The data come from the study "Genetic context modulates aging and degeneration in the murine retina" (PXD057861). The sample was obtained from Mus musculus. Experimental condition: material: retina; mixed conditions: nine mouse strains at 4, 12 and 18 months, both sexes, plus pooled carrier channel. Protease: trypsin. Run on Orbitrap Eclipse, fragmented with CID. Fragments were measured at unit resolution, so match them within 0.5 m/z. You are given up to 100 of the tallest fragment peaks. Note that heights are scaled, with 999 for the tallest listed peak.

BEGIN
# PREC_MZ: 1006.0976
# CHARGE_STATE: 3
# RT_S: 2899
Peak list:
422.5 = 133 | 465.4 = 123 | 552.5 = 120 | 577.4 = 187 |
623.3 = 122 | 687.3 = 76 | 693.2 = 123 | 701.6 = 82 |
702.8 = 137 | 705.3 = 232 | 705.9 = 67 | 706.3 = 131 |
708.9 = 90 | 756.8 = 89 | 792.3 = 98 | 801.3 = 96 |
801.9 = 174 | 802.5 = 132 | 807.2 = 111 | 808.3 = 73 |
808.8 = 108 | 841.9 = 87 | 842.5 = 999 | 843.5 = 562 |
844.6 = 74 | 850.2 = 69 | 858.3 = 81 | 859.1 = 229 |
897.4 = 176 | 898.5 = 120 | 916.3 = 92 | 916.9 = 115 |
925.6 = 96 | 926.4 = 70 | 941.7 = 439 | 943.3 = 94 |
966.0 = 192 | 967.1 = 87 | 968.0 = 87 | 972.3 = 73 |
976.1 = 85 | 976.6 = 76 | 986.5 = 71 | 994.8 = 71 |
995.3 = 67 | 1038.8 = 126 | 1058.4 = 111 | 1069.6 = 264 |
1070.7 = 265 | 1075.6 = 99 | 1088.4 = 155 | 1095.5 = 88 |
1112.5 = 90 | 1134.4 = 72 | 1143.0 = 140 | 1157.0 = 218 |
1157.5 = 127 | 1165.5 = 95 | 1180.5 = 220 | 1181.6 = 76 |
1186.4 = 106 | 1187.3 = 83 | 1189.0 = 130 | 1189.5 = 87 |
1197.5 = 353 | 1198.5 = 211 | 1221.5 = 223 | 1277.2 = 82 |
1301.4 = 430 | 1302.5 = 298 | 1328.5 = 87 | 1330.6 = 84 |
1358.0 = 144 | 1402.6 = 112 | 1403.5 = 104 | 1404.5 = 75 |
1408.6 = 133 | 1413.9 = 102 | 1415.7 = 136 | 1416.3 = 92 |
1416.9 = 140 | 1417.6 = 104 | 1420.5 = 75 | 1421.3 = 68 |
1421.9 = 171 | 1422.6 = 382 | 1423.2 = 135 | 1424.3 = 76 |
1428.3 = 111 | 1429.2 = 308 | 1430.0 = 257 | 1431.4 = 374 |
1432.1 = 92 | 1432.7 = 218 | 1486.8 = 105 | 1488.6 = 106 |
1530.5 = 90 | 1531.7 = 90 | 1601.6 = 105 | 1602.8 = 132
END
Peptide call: (+304.21)-C(+57.02)SANC(+57.02)C(+57.02)EDTQASMQQVHQC(+57.02)IER, almost certain, 99%
Calculated monoisotopic mass: 3015.2686 Da; Taxon: Mus musculus; Measured neutral mass: 3015.271 Da; Residues whose order the peaks leave open: S2-A3, N4-C5, C6-E7, M13-Q14, C19-E21
Annotation:
577.4 → y4
705.3 → y5
842.5 → y6
941.7 → y7
1069.6 → y8
1328.5 → y10
1415.7 → y11
1486.8 → y12
858.3 → y14++
916.3 → y15++
465.4 → b1
623.3 → b3
897.4 → b5
1186.4 → b7
1301.4 → b8
1402.6 → b9
1530.5 → b10
1601.6 → b11
801.3 → b11++
1421.9 → b21++
687.3 → y5-H2O
1197.5 → y9 or y19++
843.5 → y6 13C
898.5 → b5 13C
1187.3 → b7 13C
1302.5 → b8 13C
1403.5 → b9 13C